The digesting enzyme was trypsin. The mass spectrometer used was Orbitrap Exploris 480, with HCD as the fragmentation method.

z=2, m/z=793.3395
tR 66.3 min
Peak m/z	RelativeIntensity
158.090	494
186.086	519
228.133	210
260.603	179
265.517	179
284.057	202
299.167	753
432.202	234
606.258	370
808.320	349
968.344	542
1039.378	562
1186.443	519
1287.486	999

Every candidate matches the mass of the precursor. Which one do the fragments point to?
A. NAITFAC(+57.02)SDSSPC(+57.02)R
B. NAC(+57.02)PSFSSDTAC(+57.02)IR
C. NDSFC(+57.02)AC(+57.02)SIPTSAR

Pick A, NAITFAC(+57.02)SDSSPC(+57.02)R.

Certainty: firm
Assignments:
- 158.090: a2
- 186.086: b2
- 299.167: b3
- 606.258: y5
- 808.320: y7
- 968.344: y8
- 1039.378: y9
- 1186.443: y10
- 1287.486: y11